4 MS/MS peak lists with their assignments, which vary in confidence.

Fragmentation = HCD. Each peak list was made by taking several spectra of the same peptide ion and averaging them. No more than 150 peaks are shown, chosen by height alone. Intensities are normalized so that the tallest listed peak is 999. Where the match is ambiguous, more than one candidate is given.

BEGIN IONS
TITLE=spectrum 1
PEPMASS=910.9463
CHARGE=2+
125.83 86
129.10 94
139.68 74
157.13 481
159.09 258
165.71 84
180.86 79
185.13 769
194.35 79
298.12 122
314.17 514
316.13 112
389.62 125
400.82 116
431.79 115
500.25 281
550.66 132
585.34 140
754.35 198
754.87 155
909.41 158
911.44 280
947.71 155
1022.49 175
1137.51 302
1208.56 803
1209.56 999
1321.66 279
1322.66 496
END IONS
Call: ALEWLADIW[Oxidation]WDDK[Oxidation]K
Est. probability: 45%
Not ruled out: ALEWLADIWW[Oxidation]DDK[Oxidation]K, 45%
Identified fragments, taking the likeliest candidate: 1022.49 (y7) | 1137.51 (y8 +D) | 1208.56 (y9 +A) | 1321.66 (y10 +L) | 754.35 (y11(2+) +W) | 185.13 (b2 +AL) | 314.17 (b3 +E) | 500.25 (b4 +W) | 129.10 (y1-H2O) | 157.13 (a2) | 298.12 (internal EW-H2O) | 316.13 (internal EW) | 159.09 (immonium W) | 754.87 (y11(2+) 13C) | 1209.56 (y9 13C)

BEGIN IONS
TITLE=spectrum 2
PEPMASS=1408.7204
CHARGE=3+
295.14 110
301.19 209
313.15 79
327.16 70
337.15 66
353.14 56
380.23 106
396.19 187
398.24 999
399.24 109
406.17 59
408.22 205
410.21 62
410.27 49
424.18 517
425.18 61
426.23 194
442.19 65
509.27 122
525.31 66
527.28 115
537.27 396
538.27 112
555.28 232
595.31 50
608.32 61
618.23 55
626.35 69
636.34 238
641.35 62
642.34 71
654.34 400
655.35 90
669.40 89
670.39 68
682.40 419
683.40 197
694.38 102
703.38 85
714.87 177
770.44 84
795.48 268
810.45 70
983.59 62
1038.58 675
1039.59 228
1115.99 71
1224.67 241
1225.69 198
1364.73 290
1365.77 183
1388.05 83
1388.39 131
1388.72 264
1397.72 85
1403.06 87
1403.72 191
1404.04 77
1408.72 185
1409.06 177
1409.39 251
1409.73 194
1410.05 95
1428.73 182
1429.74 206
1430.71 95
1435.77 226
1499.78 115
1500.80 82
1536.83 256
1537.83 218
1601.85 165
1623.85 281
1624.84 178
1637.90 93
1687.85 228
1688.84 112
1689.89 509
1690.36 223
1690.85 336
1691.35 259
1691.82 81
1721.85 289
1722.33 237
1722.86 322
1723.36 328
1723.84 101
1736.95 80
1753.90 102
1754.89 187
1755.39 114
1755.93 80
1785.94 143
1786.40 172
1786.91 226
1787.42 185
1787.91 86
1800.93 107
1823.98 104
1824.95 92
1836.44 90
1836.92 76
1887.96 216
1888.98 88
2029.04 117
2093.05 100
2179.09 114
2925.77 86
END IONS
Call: ESGPALVKPTQTLTLTC[Carbamidomethyl]TFSGFSLSTAGM[Oxidation]SVGWIRQPPGK
Est. probability: 90%
Monoisotopic mass: 4223.1395 Da
Identified fragments: 301.19 (y3 +PGK) | 398.24 (y4 +P) | 682.40 (y6 +RQ) | 795.48 (y7 +I) | 1038.58 (y9 +GW) | 1224.67 (y11 +SV) | 1428.73 (y13 +GM[Oxidation]) | 714.87 (y13(2+)) | 1499.78 (y14 +A) | 1687.85 (y16 +ST) | 1800.93 (y17 +L) | 1887.96 (y18 +S) | 2179.09 (y21 +SGF) | 1721.85 (y32(2+)) | 442.19 (b5) | 555.28 (b6 +L) | 654.34 (b7 +V) | 1637.90 (b16) | 380.23 (y4-H2O) | 509.27 (y5-NH3) | 1364.73 (y13-CH4SO) | 1435.77 (y14-CH4SO) | 1536.83 (y15-CH4SO) | 1623.85 (y16-CH4SO) | 1736.95 (y17-CH4SO) | 1823.98 (y18-CH4SO) | 353.14 (b4-H2O) | 424.18 (b5-H2O) | 537.27 (b6-H2O) | 636.34 (b7-H2O) | 703.38 (b14-H2O(2+)) | 810.45 (b16-H2O(2+)) | 2029.04 (b19-NH3) | 527.28 (a6) | 626.35 (a7) | 1403.06 (p-NH3(3+)) | 1408.72 (p(3+)) | 313.15 (internal SGPA) | 327.16 (internal PTQ) | 642.34 (internal PTQTLT) | 399.24 (y4 13C) | 425.18 (b5-H2O 13C) | 538.27 (b6-H2O 13C) | 655.35 (b7 13C) | 683.40 (y6 13C) | 1039.59 (y9 13C) | 1225.69 (y11 13C) | 1409.06 (p(3+) 13C) | 1409.39 (p(3+) 13C2) | 1409.73 (p(3+) 13C3) | 1429.74 (y13 13C) | 1500.80 (y14 13C) | 1537.83 (y15-CH4SO 13C) | 1624.84 (y16-CH4SO 13C) | 1688.84 (y16 13C) | 1722.33 (y32(2+) 13C) | 1722.86 (y32(2+) 13C2) | 1723.36 (y32(2+) 13C3) | 1888.98 (y18 13C)

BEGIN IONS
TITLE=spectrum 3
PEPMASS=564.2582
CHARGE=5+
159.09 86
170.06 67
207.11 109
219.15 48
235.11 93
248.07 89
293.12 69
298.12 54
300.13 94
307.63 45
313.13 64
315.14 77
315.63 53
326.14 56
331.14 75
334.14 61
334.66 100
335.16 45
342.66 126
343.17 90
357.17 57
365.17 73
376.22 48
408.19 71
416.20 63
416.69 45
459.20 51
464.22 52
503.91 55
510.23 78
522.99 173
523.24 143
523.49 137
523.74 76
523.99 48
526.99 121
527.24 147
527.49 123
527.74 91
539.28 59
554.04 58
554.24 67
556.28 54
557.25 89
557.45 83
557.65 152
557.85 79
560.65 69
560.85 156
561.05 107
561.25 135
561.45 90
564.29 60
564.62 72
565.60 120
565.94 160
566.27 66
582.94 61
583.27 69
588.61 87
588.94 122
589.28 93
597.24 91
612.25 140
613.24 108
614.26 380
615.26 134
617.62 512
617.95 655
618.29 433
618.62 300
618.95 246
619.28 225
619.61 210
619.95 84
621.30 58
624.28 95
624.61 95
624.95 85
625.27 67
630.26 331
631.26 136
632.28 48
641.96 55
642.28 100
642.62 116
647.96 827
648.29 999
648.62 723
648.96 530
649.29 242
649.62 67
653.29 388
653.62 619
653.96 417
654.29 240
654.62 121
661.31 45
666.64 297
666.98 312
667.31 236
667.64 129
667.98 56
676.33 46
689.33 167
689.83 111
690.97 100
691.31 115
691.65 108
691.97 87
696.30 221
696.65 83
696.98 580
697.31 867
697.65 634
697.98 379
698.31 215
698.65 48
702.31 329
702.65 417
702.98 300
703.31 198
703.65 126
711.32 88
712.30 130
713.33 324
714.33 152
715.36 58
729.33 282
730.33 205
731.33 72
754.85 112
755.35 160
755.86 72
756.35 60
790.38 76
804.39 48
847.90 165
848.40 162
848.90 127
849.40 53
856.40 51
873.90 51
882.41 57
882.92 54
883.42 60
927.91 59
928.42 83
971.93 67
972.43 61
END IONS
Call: W[Oxidation]QQGNVFSC[Carbamidomethyl]SVMHEALHNHYTQK
Est. probability: 98%
Monoisotopic mass: 2816.2548 Da
Identified fragments: 376.22 (y3 +TQK) | 539.28 (y4 +Y) | 676.33 (y5 +H) | 790.38 (y6 +N) | 464.22 (y7(2+) +H) | 556.28 (y9(2+) +AL) | 689.33 (y11(2+) +HE) | 754.85 (y12(2+) +M) | 804.39 (y13(2+) +V) | 847.90 (y14(2+) +S) | 927.91 (y15(2+) +C[Carbamidomethyl]) | 647.96 (y16(3+) +S) | 696.98 (y17(3+) +F) | 331.14 (b2 +W[Oxidation]Q) | 459.20 (b3 +Q) | 630.26 (b5 +GN) | 729.33 (b6 +V) | 313.13 (b2-H2O) | 612.25 (b5-H2O) | 711.32 (b6-H2O) | 712.30 (b6-NH3) | 560.65 (p-H2O(5+)) | 560.85 (p-NH3(5+)) | 300.13 (internal QGN) | 159.09 (immonium W) | 561.05 (p-NH3(5+) 13C) | 561.25 (p-NH3(5+) 13C2) | 561.45 (p-NH3(5+) 13C3) | 613.24 (b5-H2O 13C) | 631.26 (b5 13C) | 648.29 (y16(3+) 13C) | 648.62 (y16(3+) 13C2) | 648.96 (y16(3+) 13C3) | 689.83 (y11(2+) 13C) | 697.31 (y17(3+) 13C) | 697.65 (y17(3+) 13C2) | 697.98 (y17(3+) 13C3) | 730.33 (b6 13C) | 731.33 (b6 13C2) | 755.35 (y12(2+) 13C) | 755.86 (y12(2+) 13C2) | 756.35 (y12(2+) 13C3) | 848.40 (y14(2+) 13C) | 848.90 (y14(2+) 13C2) | 849.40 (y14(2+) 13C3) | 928.42 (y15(2+) 13C)

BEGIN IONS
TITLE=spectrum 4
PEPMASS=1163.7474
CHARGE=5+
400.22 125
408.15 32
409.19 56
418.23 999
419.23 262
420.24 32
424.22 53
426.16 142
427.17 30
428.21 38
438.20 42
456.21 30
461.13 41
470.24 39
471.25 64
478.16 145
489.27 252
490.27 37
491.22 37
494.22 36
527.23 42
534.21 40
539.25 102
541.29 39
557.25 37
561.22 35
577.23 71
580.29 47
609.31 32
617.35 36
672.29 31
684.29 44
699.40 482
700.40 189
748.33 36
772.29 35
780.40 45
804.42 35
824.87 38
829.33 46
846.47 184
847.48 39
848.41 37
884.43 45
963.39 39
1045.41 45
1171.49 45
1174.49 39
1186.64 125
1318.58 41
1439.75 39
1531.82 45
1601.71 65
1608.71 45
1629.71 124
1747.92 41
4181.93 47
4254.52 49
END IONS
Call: VTNM[Oxidation]DPADTATYYC[Carbamidomethyl]ARDMIFNFYFDVWGQGTTVTVSSASTKGPSVFPLAPSSK
Est. probability: 40%
Not ruled out: VTNMDPADTATYYC[Carbamidomethyl]ARDM[Oxidation]IFNFYFDVWGQGTTVTVSSASTKGPSVFPLAPSSK, 15%; VTNMDPADTATYYC[Carbamidomethyl]ARDMIFNFYFDVW[Oxidation]GQGTTVTVSSASTKGPSVFPLAPSSK, 5%
Identified fragments, taking the likeliest candidate: 418.23 (y4) | 489.27 (y5 +A) | 699.40 (y7 +PL) | 846.47 (y8 +F) | 1186.64 (y12) | 1747.92 (y18) | 577.23 (b5) | 400.22 (y4-H2O) | 471.25 (y5-H2O) | 409.19 (internal FNF) | 426.16 (internal YFD) | 456.21 (internal PADTA) | 478.16 (internal TNM[Oxidation]D) | 557.25 (internal PADTAT) | 419.23 (y4 13C) | 420.24 (y4 13C2) | 427.17 (internal YFD 13C) | 490.27 (y5 13C) | 700.40 (y7 13C) | 847.48 (y8 13C)